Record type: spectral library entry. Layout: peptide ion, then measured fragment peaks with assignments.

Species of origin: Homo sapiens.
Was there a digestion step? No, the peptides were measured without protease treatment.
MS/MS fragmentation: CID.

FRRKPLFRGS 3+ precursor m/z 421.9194
151.132/5%; 178.246/5%; 190.098/5%;
230.642/5% "b(3)²⁺"; 239.150/3%; 263.666/5%;
272.179/4%; 274.187/5%; 277.663/3%;
284.128/5%; 286.177/8% "b(4)-NH3²⁺"; 287.150/6% "b(2)-NH3";
294.690/17% "b(4)²⁺"; 304.177/3% "b(2)"; 313.488/3%;
338.692/7% "y(6)²⁺"; 362.224/4%; 364.261/4%;
367.223/2%; 367.898/10%; 377.249/4%;
377.573/3%; 381.231/3%; 381.560/4%;
383.885/3%; 386.905/5%; 387.234/27%;
391.246/4% "b(6)-NH3²⁺"; 392.909/100%; 395.579/3%;
396.562/4%; 397.227/3%; 401.255/16%;
402.237/11%; 404.565/5%; 405.236/3%;
407.202/3%; 407.710/2%; 407.860/4%;
407.912/3%; 410.000/2%; 410.241/14%;
410.570/17%; 443.252/2% "b(3)-NH3"; 460.277/4% "b(3)";
461.216/4%; 466.241/15% "y(4)"; 469.729/11%;
473.293/2% "b(7)²⁺"; 480.791/7% "y(8)²⁺"; 517.636/9%;
529.320/3%; 530.331/3%; 542.749/4%;
542.830/3% "b(8)-NH3²⁺"; 548.749/4%; 550.300/2%;
554.319/3%; 571.345/14% "b(4)-NH3"; 579.325/9% "y(5)";
589.349/3%; 623.862/4%; 676.379/29% "y(6)";
804.476/3% "y(7)"
Certainty: very strong, 99%

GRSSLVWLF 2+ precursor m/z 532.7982
151.137/1%; 166.086/5% "y(1)"; 189.123/2%;
221.085/6%; 233.164/2%; 239.095/2%;
261.160/2% "y(2)-H2O"; 272.176/2% "internal-WL-CO"; 279.170/12% "y(2)";
295.103/2%; 295.165/2%; 300.171/5% "internal-WL";
302.208/4%; 369.122/6%; 392.255/2%;
393.716/4% "b(7)²⁺"; 400.725/2%; 415.292/2%;
427.747/2%; 432.250/2%; 436.261/22%;
441.253/9% "b(8)-H2O²⁺"; 450.259/100% "b(8)²⁺"; 452.767/2%;
465.250/20% "y(3)"; 466.765/7%; 475.691/2%;
492.225/7%; 492.718/2%; 501.231/26%;
501.278/4% "b(5)"; 502.201/1%; 509.796/3%;
510.226/2%; 514.233/6%; 515.285/1%;
523.791/1% "p-H2O²⁺"; 524.296/1% "p-H2O²⁺ iso1"; 564.319/3% "y(4)";
565.351/1%; 600.347/32% "b(6)"; 649.285/3%;
671.301/2%; 672.304/3%; 678.432/3%;
700.255/3%; 713.432/3%; 739.420/2%;
762.369/5%; 770.389/3%; 786.427/30% "b(7)";
800.441/2%; 802.325/1%; 803.357/3%;
806.491/2%; 813.339/3%; 821.408/1%;
839.409/3%; 859.498/2%; 861.483/2%;
875.452/5%; 899.511/27% "b(8)"; 932.451/4%;
933.459/6%
Certainty: very strong, 99%

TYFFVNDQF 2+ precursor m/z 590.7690
199.181/2%; 227.175/2%; 237.123/7% "a(2)";
244.093/7% "internal-DQ"; 245.186/4%; 265.118/8% "b(2)";
277.118/2% "y(2)-NH3"; 294.144/3% "y(2)"; 358.136/9% "internal-NDQ";
392.145/5% "y(3)-NH3"; 409.172/22% "y(3)"; 412.187/15% "b(3)";
424.285/7%; 431.242/4%; 449.253/11%;
469.243/6%; 488.178/2%; 492.257/3%;
505.205/6% "y(4)-H2O"; 506.188/15% "y(4)-NH3"; 511.787/6%;
516.779/2%; 523.215/100% "y(4)"; 524.778/4%;
525.786/12%; 531.261/6% "a(4)"; 536.241/3%;
537.287/3%; 541.244/4% "b(4)-H2O"; 547.228/7%;
554.252/7%; 559.256/29% "b(4)"; 568.256/4%;
569.233/3%; 572.262/20%; 605.257/7% "y(5)-NH3";
622.284/27% "y(5)"; 630.329/6% "a(5)"; 640.314/32% "b(5)-H2O";
658.325/97% "b(5)"; 669.274/6%; 730.379/2%;
731.385/4%; 752.327/3% "y(6)-NH3"; 754.358/7% "b(6)-H2O";
755.347/4% "b(6)-NH3"; 769.352/17% "y(6)"; 772.368/31% "b(6)";
783.317/3%; 830.454/2%; 885.486/2%;
887.396/5% "b(7)"; 898.417/3% "y(7)-H2O"; 899.397/4% "y(7)-NH3";
916.422/12% "y(7)"; 935.464/7%; 937.479/21%;
953.474/6%; 955.489/6%; 997.438/4% "b(8)-H2O";
998.426/8% "b(8)-NH3"; 1015.454/31% "b(8)"; 1048.554/3%;
1050.565/8%
Certainty: very strong, 99%

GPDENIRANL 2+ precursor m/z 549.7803
151.107/11%; 151.130/93%; 151.141/44%;
151.148/11%; 178.244/45%; 221.084/14%;
239.095/22%; 254.942/10%; 270.108/26% "b(3)";
295.102/15%; 351.359/10%; 369.121/41%;
381.141/12% "b(4)-H2O"; 399.149/13% "b(4)"; 443.140/23%;
448.746/15%; 449.109/12%; 456.212/13%;
456.258/14% "y(4)-NH3"; 456.781/24%; 457.261/32%;
466.713/16%; 473.283/100% "y(4)"; 475.226/32% "b(9)-H2O²⁺";
475.721/39% "b(9)-NH3²⁺"; 476.216/11%; 482.308/32%;
483.781/21%; 484.233/56% "b(9)²⁺"; 484.277/17%;
492.790/31%; 510.244/13%; 518.755/18%;
520.753/10%; 521.773/11%; 523.256/15%;
526.776/14%; 526.827/10%; 527.270/41%;
531.231/13%; 532.263/64%; 534.247/13%;
537.785/10%; 585.755/11%; 586.366/46% "y(5)";
609.250/42% "b(6)-NH3"; 617.298/16%; 626.281/18% "b(6)";
644.695/11%; 700.412/54% "y(6)"; 725.363/15%;
725.432/33%; 726.431/43%; 727.434/49%;
782.381/33% "b(7)"; 829.454/34% "y(7)"; 853.412/37% "b(8)";
854.426/11%; 855.464/13%; 912.557/15%;
926.427/26%; 941.557/18%; 944.477/32% "y(8)";
968.443/21%
Certainty: very strong, 99%